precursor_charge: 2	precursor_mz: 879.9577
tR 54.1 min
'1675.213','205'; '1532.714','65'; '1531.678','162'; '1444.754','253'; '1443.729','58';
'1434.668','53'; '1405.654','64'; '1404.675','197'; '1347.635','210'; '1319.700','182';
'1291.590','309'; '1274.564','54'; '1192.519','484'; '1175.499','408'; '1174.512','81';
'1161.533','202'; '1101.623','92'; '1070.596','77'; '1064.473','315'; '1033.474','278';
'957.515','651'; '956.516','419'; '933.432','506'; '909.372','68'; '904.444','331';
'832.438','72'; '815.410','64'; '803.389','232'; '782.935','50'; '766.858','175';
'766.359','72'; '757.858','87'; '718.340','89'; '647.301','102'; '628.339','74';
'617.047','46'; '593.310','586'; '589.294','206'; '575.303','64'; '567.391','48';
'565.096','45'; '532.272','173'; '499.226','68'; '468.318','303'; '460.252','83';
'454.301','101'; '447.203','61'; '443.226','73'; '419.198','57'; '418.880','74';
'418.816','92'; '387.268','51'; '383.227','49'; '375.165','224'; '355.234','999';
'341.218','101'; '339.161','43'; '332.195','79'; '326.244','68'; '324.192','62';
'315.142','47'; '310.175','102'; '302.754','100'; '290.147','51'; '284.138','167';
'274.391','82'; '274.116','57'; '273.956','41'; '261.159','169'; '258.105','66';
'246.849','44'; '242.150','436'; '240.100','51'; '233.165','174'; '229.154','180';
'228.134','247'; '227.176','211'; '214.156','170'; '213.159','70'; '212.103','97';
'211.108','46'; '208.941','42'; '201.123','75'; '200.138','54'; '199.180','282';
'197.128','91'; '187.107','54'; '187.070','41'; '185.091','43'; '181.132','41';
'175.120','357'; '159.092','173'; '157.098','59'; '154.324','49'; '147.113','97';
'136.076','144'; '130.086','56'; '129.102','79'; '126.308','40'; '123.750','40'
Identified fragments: y1 +K 147.11; y3 +NA 332.20; y4 +Q 460.25; y5 +E 589.29; y6 +E 718.34; y8 +SQ 933.43; y9 +M 1064.47; y10 +Q 1192.52; y11 +V 1291.59; y12 +L 1404.68; y13 +Q 1532.71; y13++ 766.86; b2 +LL 227.18; b3 +Q 355.23; b4 +L 468.32; b5 +V 567.39; y1-H2O 129.10; y1-NH3 130.09; y2-H2O 200.14; y2-NH3 201.12; y4-NH3 443.23; y10-H2O 1174.51; y10-NH3 1175.50; y11-NH3 1274.56; y13-H2O++ 757.86; a2 199.18; QLV internal 341.22; LQLV internal 454.30
Sequence: LLQLVQMSQEEQNAK, confident, 99%
Modifications: none
Calculated mass: 1757.8982 Da
Share of listed intensity explained: 38%
Cleavages seen: 11 of 14
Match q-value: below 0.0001
Neutral mass: 1757.901 Da
Order not fixed by the main ion series: S8-Q9, N13-A14

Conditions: The material is from Drosophila melanogaster. Sample conditions: material: flight muscle. The peptides come from proteins digested with trypsin. Instrument = Q Exactive HF; fragmentation = HCD.